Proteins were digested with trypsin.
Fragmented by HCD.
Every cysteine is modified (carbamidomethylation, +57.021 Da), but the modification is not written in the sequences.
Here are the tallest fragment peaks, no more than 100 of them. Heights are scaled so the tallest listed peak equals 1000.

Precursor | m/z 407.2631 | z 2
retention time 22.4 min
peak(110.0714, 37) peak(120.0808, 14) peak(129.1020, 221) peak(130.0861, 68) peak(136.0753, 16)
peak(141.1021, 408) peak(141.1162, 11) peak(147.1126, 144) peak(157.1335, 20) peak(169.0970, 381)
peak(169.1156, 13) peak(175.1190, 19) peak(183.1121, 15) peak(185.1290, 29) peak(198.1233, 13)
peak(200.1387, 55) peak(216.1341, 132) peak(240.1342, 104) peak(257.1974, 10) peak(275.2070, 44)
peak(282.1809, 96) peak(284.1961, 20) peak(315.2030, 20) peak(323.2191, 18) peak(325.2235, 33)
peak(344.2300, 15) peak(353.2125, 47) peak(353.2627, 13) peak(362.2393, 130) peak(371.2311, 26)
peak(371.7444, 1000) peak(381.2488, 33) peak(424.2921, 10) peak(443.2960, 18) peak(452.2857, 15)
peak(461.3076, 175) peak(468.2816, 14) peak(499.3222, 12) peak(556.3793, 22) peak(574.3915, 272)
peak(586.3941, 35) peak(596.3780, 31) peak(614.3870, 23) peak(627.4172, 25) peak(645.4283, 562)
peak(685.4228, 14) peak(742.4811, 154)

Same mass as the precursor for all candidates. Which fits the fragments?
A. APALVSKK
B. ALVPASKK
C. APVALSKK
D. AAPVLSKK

A, APALVSKK. Matched b and y fragment ions: 12 for A, 10 for B, 9 for C and 8 for D.

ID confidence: 0.99
Assigned peaks:
mz,ion
147.1126,y1
275.2070,y2
362.2393,y3
461.3076,y4
574.3915,y5
645.4283,y6
323.2191,y6²⁺
742.4811,y7
371.7444,y7²⁺
169.0970,b2
240.1342,b3
452.2857,b5
129.1020,y1-H2O
130.0861,y1-NH3
257.1974,y2-H2O
344.2300,y3-H2O
443.2960,y4-H2O
556.3793,y5-H2O
627.4172,y6-H2O
141.1021,a2
424.2921,a5
157.1335,internal AL-CO
185.1290,internal AL
198.1233,internal SK-H2O
216.1341,internal SK
282.1809,internal PAL
284.1961,internal ALV
315.2030,internal VSK
371.2311,internal ALVS
381.2488,internal PALV
468.2816,internal PALVS
596.3780,internal PALVSK